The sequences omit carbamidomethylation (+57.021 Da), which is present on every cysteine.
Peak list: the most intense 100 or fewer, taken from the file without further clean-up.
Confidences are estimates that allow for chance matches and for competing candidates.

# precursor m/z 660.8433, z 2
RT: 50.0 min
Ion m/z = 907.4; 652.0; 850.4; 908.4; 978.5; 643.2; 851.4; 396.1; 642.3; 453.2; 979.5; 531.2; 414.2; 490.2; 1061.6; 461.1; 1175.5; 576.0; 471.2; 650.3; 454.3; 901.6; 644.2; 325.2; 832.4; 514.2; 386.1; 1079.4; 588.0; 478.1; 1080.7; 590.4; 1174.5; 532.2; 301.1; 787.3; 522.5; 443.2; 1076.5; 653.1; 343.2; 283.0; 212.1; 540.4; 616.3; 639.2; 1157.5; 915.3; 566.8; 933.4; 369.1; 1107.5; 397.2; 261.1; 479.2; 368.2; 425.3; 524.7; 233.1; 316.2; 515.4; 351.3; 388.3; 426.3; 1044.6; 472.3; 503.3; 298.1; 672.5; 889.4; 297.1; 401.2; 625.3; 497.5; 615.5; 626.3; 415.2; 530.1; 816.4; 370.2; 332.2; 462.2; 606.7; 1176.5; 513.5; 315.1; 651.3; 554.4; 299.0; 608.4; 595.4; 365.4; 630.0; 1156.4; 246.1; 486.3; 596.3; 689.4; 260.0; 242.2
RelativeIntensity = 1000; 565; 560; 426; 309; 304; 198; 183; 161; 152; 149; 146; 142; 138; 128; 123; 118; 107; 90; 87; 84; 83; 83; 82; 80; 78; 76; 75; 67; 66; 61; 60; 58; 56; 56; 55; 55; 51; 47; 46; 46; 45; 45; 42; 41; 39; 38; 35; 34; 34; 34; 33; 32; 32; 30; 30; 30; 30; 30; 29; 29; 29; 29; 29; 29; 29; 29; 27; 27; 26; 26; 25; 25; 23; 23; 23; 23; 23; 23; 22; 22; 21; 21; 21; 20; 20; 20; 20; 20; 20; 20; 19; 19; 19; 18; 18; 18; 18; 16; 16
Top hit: LGATAGPYSDQIK, 99%
Intensity explained: 61%
Cleavages seen: 8 of 12
Protein: Lipoprotein (HNR31_003101, A0A7W0BZ24)
Taxon: Thermaerobacillus caldiproteolyticus
Precursor neutral mass: 1319.672 Da
Order not shown by the fragments: L1-G2, P7-S9, Q11-I12
Explained peaks:
a(4)	315.1
b(4)-H2O	325.2
b(4)	343.2
y(3)	388.3
b(5)-H2O	396.1
b(5)	414.2
b(5) M+1	415.2
b(6)-H2O	453.2
b(6)	471.2
b(6) M+1	472.3
y(4)-NH3	486.3
y(9)++	490.2
y(4)	503.3
y(10)-H2O++	531.2
y(11)++	576.0
prec-H2O++	652.0
y(7)-H2O	832.4
y(7)	850.4
y(7) M+1	851.4
y(8)-H2O	889.4
y(8)	907.4
y(8) M+1	908.4
b(10)-H2O	915.3
b(10)	933.4
y(9)	978.5
y(9) M+1	979.5
b(11) or y(10)-H2O	1061.6
y(10)	1079.4
b(12)-NH3	1157.5
b(12)	1174.5

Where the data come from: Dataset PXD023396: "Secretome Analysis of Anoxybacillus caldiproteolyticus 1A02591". The biological material was derived from Thermaerobacillus caldiproteolyticus. Experimental condition: strain: 1A02591; material: culture supernatant (secretome); medium: casein medium (0.3% casein, 0.2% yeast extract, artificial seawater, pH 7.5); time: 12 h growth at 55°C; extract: TCA/acetone precipitated proteins, trypsin digest; genome: JAEILW000000000. Digestion enzyme: trypsin. Fragmentation by CID; spectra measured on LTQ Orbitrap Elite. Fragments were measured at unit resolution, so match them within 0.5 m/z.